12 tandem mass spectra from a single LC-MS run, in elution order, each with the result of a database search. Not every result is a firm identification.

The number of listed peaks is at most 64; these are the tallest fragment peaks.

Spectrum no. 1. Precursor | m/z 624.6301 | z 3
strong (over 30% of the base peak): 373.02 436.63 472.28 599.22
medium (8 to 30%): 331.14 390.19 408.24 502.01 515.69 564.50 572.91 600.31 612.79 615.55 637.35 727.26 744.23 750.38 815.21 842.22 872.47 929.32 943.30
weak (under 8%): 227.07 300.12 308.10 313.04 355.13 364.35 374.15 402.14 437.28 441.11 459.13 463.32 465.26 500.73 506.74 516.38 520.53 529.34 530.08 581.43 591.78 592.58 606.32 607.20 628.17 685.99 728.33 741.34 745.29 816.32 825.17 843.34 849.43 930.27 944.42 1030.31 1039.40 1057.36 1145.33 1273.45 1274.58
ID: (+229.16)-C(+57.02)PQEAGASDQPEPTR (99%)
Peak identities:
373.02	y3
502.01	y4
599.22	y5
300.12	y5++
727.26	y6
842.22	y7
929.32	y8
465.26	y8++
500.73	y9++
1057.36	y10
529.34	y10++
390.19	b1
744.23	b4
815.21	b5
408.24	b5++
872.47	b6
436.63	b6++
943.30	b7
472.28	b7++
1030.31	b8
515.69	b8++
1145.33	b9
572.91	b9++
1273.45	b10
637.35	b10++
750.38	b12++
849.43	b14++
1039.40	y10-H2O
459.13	a2
564.50	y11++ or b9-H2O++
374.15	y3 M+1
600.31	y5 M+1
728.33	y6 M+1
745.29	b4 M+1
816.32	b5 M+1
843.34	y7 M+1
930.27	y8 M+1
944.42	b7 M+1
1274.58	b10 M+1

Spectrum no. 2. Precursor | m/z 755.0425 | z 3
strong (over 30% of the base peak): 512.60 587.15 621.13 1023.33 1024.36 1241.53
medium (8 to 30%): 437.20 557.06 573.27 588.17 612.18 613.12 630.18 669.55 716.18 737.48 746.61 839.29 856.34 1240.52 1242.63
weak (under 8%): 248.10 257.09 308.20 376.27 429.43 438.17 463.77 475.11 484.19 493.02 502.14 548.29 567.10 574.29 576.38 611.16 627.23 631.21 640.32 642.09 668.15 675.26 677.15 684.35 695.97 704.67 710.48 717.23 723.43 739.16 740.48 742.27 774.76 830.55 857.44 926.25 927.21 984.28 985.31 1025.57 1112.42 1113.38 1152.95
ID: (+229.16)-GAGSAGPEQQQPPLEPDAER (99%)
Peak identities:
587.15	y5
716.18	y6
926.25	y8
1023.33	y9
512.60	y9++
576.38	y10++
640.32	y11++
502.14	b4
573.27	b5
630.18	b6
856.34	b8
984.28	b9
1112.42	b10
557.06	b10++
1240.52	b11
621.13	b11++
669.55	b12++
484.19	b4-H2O
839.29	b15++ or b8-NH3
574.29	b5 M+1
588.17	y5 M+1
717.23	y6 M+1

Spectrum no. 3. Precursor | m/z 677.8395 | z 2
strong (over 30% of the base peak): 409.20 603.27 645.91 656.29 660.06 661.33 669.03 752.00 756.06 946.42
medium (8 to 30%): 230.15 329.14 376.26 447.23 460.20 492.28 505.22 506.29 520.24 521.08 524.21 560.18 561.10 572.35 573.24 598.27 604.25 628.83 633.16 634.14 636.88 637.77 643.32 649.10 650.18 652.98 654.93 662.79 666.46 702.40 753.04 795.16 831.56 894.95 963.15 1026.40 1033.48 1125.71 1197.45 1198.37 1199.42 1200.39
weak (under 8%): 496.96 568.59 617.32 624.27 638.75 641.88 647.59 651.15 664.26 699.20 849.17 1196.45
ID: (+229.16)-TEIEEDSFR (99%)
Peak identities:
409.20	y3
524.21	y4
460.20	b2
573.24	b3
702.40	b4
946.42	b6
1033.48	b7
669.03	p-H2O++

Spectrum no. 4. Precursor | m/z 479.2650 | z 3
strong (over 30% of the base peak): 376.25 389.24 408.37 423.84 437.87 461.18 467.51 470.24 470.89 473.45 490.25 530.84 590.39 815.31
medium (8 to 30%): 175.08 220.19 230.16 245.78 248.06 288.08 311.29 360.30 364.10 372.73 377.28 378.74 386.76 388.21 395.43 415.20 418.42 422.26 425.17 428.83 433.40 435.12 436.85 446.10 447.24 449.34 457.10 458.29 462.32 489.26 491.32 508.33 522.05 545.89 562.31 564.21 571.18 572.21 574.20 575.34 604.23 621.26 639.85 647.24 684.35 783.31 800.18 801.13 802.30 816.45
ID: (+229.16)-C(+57.02)TVGPAMNK(+229.16) (99%)
Peak identities:
376.25	y1
490.25	y2
621.26	y3
311.29	y3++
395.43	y5++
423.84	y6++
590.39	b3
647.24	b4
372.73	b5++
815.31	b6
408.37	b6++
530.84	b8++
604.23	y3-NH3
572.21	b3-H2O
377.28	y1 M+1
491.32	y2 M+1
816.45	b6 M+1

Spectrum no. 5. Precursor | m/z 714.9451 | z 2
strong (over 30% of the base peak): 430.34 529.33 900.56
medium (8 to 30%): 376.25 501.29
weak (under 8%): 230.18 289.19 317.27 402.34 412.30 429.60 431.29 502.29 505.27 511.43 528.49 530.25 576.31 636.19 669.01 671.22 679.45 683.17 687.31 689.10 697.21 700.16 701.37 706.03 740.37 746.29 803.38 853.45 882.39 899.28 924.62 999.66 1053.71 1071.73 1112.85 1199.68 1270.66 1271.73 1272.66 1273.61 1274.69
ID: (+229.16)-SLVPGGIAEK(+229.16) (99%)
Peak identities:
376.25	y1
505.27	y2
576.31	y3
746.29	y5
803.38	y6
900.56	y7
999.66	y8
1112.85	y9
317.27	b1
430.34	b2
529.33	b3
740.37	b6
853.45	b7
924.62	b8
1053.71	b9
412.30	b2-H2O
289.19	a1
501.29	a3
706.03	p-H2O++
431.29	b2 M+1
530.25	b3 M+1

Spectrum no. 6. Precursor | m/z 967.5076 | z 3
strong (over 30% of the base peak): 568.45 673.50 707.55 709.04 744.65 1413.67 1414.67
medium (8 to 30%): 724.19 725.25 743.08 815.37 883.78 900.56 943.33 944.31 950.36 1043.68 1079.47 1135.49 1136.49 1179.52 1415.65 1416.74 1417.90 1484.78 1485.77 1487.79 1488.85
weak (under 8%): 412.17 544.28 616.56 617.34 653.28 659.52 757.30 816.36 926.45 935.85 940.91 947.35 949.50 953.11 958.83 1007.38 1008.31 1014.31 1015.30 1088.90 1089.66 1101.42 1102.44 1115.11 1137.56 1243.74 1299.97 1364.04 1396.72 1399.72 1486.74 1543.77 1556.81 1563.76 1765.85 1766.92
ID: (+229.16)-AHSGAAPWQPLAAPSGASAQAAEQLQR (99%)
Peak identities:
544.28	y4
815.37	y7
943.33	y8
1014.31	y9
1101.42	y10
1413.67	y14
707.55	y14++
1484.78	y15
743.08	y15++
1765.85	y18
883.78	y18++
947.35	y19++
1088.90	y21++
653.28	b5
724.19	b6
1007.38	b8
1135.49	b9
568.45	b9++
709.04	b12++
1487.79	b13
744.65	b13++
900.56	b17++
944.31	b18++
1043.68	b20++
1079.47	b21++
1299.97	b25++
926.45	y8-NH3
1396.72	y14-NH3
1399.72	b12-NH3
673.50	y5 or b11++
1179.52	b23++ or y24-H2O++
725.25	b6 M+1
816.36	y7 M+1
1015.30	y9 M+1
1102.44	y10 M+1
1136.49	b9 M+1

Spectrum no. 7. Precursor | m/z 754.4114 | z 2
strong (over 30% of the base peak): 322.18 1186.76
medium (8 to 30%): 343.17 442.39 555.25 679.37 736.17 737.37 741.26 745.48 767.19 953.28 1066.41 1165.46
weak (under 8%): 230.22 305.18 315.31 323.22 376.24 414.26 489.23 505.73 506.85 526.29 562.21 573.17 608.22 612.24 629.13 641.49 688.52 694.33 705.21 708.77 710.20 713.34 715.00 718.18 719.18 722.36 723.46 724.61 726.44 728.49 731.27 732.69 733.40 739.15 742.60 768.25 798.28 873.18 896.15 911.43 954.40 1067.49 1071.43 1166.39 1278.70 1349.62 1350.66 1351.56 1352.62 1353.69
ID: (+229.16)-LVLGEGLC(+57.02)DFR (99%)
Peak identities:
322.18	y2
710.20	y5
767.19	y6
896.15	y7
953.28	y8
1066.41	y9
1165.46	y10
343.17	b1
442.39	b2
555.25	b3
612.24	b4
741.26	b5
798.28	b6
911.43	b7
1071.43	b8
1186.76	b9
414.26	a2
713.34	a5
745.48	p-H2O++
768.25	y6 M+1
954.40	y8 M+1
1067.49	y9 M+1
1166.39	y10 M+1

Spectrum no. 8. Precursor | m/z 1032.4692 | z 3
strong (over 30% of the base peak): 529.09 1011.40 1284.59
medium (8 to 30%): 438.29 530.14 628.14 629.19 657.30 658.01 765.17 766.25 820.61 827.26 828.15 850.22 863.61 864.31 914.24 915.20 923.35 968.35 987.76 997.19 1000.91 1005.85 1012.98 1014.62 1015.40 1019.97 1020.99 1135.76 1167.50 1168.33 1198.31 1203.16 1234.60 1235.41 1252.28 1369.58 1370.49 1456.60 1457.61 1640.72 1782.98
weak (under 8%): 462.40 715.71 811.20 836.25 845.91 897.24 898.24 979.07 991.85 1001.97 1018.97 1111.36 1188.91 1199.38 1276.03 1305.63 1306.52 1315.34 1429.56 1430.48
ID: (+229.16)-M(+15.99)MYGVSPWGDSPIDFEDSAHVPC(+57.02)PR (50%); or (+229.16)-MM(+15.99)YGVSPWGDSPIDFEDSAHVPC(+57.02)PR (50%)
Peak identities, taking the likeliest candidate:
529.09	y4
628.14	y5
765.17	y6
836.25	y7
923.35	y8
1167.50	y10
1429.56	y12
715.71	y12++
820.61	y14++
864.31	y15++
827.26	b5
914.24	b6
1011.40	b7
1369.58	b10
1456.60	b11
1234.60	b20++
811.20	y14-H2O++
897.24	b6-NH3
530.14	y4 M+1
766.25	y6 M+1
828.15	b5 M+1
915.20	b6 M+1
1430.48	y12 M+1

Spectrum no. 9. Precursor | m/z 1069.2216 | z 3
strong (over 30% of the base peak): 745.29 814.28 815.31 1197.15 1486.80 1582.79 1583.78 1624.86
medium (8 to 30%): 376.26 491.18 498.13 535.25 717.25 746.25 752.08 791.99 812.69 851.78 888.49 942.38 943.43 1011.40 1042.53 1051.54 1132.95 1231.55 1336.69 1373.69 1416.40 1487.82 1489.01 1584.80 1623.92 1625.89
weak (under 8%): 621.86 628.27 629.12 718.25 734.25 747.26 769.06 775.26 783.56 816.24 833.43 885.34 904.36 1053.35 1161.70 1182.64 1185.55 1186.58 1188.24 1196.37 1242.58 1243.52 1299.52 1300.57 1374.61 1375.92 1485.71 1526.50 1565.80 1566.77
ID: (+229.16)-GFTPIPGTIEMLHPWNNEGAPPEDK(+229.16) (99%)
Peak identities:
376.26	y1
491.18	y2
717.25	y4
814.28	y5
885.34	y6
942.38	y7
1185.55	y9
1299.52	y10
1485.71	y11
1582.79	y12
791.99	y12++
1182.64	y19++
1231.55	y20++
535.25	b3
745.29	b5
1242.58	b10
1373.69	b11
1486.80	b12
1623.92	b13
812.69	b13++
1011.40	b16++
1132.95	b18++
1053.35	y8-H2O
718.25	y4 M+1
746.25	b5 M+1
815.31	y5 M+1
943.43	y7 M+1
1186.58	y9 M+1
1300.57	y10 M+1
1374.61	b11 M+1
1487.82	b12 M+1
1583.78	y12 M+1

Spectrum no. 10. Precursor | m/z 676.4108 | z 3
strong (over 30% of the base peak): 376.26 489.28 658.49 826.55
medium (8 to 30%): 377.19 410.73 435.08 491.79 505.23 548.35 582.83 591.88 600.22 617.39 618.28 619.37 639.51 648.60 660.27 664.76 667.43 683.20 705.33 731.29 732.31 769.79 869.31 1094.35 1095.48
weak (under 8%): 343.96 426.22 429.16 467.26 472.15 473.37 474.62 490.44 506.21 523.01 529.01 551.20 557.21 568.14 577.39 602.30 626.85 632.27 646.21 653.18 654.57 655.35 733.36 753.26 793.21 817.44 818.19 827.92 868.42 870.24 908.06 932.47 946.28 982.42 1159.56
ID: (+229.16)-EIQPTAILSLDQIK(+229.16) (99%)
Peak identities:
376.26	y1
489.28	y2
617.39	y3
732.31	y4
932.47	y6
472.15	b2
600.22	b3
869.31	b6
982.42	b7
491.79	b7++
1095.48	b8
548.35	b8++
591.88	b9++
648.60	b10++
826.55	b13++
582.83	b9-H2O++
639.51	b10-H2O++
377.19	y1 M+1
490.44	y2 M+1
733.36	y4 M+1
870.24	b6 M+1

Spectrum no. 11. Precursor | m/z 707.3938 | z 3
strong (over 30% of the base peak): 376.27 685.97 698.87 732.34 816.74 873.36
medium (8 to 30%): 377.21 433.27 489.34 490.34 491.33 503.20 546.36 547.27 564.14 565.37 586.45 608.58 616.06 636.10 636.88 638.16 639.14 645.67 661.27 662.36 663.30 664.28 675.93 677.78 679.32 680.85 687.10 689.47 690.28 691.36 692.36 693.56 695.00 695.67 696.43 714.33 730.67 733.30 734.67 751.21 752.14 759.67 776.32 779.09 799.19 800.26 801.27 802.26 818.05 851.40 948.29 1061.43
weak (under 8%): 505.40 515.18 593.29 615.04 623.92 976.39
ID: (+229.16)-EEWTTAIQTVADGLK(+229.16) (90%)
Peak identities:
376.27	y1
489.34	y2
546.36	y3
661.27	y4
732.34	y5
695.00	b10++
730.67	b11++
873.36	b14++
685.97	b10-H2O++
816.74	b13++ or y13++
377.21	y1 M+1
490.34	y2 M+1
733.30	y5 M+1

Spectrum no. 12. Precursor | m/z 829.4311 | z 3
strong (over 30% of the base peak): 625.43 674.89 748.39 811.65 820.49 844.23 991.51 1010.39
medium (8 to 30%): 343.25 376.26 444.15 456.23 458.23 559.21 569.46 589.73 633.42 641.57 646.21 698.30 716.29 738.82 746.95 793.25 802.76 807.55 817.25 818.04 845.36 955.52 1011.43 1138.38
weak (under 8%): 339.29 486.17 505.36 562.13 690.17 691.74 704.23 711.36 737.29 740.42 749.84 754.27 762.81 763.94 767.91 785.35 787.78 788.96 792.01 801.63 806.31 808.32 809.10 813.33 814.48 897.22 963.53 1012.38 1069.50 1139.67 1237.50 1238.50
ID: (+229.16)-LDPPTSGLPAAVFFPTSDPGDR (99%)
Peak identities:
444.15	y4
559.21	y5
646.21	y6
844.23	y8
991.51	y9
1138.38	y10
1237.50	y11
690.17	y13++
738.82	y14++
343.25	b1
458.23	b2
897.22	b7
1010.39	b8
589.73	b10++
625.43	b11++
674.89	b12++
748.39	b13++
955.52	b17-H2O++
845.36	y8 M+1
1011.43	b8 M+1
1238.50	y11 M+1

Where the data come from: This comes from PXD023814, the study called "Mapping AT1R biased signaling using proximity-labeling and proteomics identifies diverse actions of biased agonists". Taxonomy: Homo sapiens. Conditions of this sample: material: cells (streptavidin-enriched proximity-labeled proteins); genotype: doxycycline-inducible AT1R-APEX overexpression; extract: biotin-streptavidin enrichment; method: TMT multiplexed labeling, Orbitrap. Protein cleavage by trypsin. For these spectra the fragmentation method was CID. Fragments were measured at unit resolution, so match them within 0.5 m/z.